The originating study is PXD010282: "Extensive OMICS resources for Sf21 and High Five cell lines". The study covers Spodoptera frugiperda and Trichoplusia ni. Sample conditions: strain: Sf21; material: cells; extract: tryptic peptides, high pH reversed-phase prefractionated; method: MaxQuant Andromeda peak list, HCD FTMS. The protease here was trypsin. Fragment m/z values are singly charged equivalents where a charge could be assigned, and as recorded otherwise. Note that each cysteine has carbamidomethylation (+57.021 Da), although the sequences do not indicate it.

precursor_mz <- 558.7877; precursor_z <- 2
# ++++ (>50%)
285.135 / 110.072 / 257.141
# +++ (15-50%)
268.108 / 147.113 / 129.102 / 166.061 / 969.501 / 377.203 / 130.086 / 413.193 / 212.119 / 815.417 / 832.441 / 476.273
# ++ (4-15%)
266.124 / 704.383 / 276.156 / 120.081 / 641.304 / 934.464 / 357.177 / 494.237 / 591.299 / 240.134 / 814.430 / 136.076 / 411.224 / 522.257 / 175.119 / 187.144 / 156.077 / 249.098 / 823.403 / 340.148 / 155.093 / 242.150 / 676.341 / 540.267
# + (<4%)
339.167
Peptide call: FHQLDVTEK [secure, 99%]
PTMs: none
Elemental formula: C50H77N13O16
Intensity explained: 77%
Bonds covered: 8 of 8
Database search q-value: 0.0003
Precursor neutral mass: 1115.561 Da
Peak assignments:
ion	m/z
imm. H	110.072
imm. F	120.081
y1-H2O	129.102
y1-NH3	130.086
y1	147.113
internal-QL	242.150
a2	257.141
internal-HQ	266.124
y2	276.156
b2	285.135
internal-QLD	357.177
y3	377.203
b3	413.193
y4	476.273
internal-HQLD	494.237
y5	591.299
b5	641.304
y6	704.383
y7-H2O	814.430
y7-NH3	815.417
b7-H2O	823.403
y7	832.441
y8	969.501